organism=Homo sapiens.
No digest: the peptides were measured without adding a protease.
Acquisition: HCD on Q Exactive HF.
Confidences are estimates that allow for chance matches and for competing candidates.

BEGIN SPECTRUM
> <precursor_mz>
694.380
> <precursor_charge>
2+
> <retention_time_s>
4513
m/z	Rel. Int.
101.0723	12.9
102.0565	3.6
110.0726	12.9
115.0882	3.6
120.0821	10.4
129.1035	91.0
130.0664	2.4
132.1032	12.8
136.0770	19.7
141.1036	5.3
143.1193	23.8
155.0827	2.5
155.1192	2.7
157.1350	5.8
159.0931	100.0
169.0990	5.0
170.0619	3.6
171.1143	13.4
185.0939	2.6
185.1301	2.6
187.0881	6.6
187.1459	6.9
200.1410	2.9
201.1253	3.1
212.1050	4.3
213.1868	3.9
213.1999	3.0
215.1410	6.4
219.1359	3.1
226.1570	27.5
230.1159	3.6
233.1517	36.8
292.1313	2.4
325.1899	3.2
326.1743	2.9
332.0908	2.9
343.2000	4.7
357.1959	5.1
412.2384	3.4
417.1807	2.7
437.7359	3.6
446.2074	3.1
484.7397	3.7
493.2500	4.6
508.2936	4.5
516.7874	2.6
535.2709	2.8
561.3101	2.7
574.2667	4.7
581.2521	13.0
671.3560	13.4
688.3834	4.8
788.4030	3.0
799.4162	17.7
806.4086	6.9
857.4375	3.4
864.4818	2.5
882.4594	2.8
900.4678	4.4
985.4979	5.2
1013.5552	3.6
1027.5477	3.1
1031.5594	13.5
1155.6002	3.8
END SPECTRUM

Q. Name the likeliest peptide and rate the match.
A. AVWPKPAGGYQTI (99%)

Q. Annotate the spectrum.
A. immonium W 159.09, y2 233.15, int(PK) 226.16, a2 143.12, immonium Y 136.08, y10 1031.56, b2 171.11, immonium Q 101.07, y1 132.10, y8 806.41, y2-H2O 215.14, int(PA-CO) 141.10, b3 357.20, int(PA) 169.10, int(PAGGYQ) 574.27, y3-H2O 343.20, int(PKPAGG) 508.29, int(QT-H2O) 212.11, b11 1155.60, y10-H2O 1013.56, int(QT) 230.12, int(WPK) 412.24, int(PAGGY) 446.21, b10 1027.55, y8-H2O 788.40, b9 864.48, int(YQ) 292.13

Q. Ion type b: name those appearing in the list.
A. b2, b3, b9, b10 and b11.

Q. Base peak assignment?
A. m/z 159.0931: immonium W, the immonium ion of tryptophan.